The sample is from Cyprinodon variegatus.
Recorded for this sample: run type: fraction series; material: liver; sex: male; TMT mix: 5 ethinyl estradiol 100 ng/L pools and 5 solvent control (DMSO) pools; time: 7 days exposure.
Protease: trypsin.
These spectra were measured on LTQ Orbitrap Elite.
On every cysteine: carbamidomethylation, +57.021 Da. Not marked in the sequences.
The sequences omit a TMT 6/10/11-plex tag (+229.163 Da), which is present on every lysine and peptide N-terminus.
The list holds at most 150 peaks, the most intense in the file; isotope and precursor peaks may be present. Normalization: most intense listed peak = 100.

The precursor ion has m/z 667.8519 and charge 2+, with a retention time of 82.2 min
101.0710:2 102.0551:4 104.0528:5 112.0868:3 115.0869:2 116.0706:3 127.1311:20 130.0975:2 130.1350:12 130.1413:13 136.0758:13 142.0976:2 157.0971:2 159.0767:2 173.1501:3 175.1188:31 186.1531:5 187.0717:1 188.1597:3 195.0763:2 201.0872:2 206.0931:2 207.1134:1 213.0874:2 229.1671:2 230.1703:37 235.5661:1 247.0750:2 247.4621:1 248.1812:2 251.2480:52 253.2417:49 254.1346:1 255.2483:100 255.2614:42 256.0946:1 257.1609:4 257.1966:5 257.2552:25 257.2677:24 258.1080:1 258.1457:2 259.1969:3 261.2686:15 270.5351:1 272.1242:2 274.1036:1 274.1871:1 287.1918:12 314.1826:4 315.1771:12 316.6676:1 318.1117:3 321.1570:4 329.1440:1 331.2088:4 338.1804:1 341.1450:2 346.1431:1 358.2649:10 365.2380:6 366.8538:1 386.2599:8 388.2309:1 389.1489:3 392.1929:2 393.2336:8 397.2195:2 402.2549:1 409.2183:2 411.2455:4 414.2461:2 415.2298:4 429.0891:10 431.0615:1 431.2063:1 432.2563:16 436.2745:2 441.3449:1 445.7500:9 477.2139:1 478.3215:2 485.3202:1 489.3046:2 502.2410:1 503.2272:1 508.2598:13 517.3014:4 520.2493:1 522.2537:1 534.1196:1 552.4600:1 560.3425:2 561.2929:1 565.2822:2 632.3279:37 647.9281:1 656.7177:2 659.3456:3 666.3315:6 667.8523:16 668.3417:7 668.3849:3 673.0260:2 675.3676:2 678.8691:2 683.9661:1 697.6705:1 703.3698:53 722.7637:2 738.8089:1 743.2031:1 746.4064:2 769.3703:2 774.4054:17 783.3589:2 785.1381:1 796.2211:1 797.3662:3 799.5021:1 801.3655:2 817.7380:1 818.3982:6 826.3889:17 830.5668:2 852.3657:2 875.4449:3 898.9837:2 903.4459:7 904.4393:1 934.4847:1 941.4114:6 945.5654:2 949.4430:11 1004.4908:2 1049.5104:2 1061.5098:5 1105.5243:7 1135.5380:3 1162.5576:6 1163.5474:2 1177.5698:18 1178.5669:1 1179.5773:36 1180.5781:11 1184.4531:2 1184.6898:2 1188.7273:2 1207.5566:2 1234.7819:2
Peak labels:
mz,ion
175.12,y1
274.19,y2
331.21,y3
432.26,y4
818.40,y8
949.44,y9
287.19,b1
386.26,b2
517.30,b3
632.33,b4
703.37,b5
774.41,b6
903.45,b7
1004.49,b8
1061.51,b9
257.16,y2-NH3
314.18,y3-NH3
414.25,y4-H2O
415.23,y4-NH3
259.20,a1
358.26,a2
489.30,a3
675.37,a5
746.41,a6
875.44,a7
667.85,precursor^2
258.11,int DAA
258.15,int TGV
272.12,int AAE
318.11,int MDA
346.14,int VMD
389.15,int MDAA
102.06,imm E
104.05,imm M
112.09,imm R-NH3
230.17,tag ion
127.13,reporter
130.14,reporter
130.14,reporter
First choice: GVMDAAETGVR - firm
PTMs: only the fixed ones | Error: +2.2 ppm | Intensity explained: 36% | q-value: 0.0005 | Source protein: Perilipin (A0A3Q2DS47) | Neutral mass: 1333.689 Da | Residues the ladder does not order: none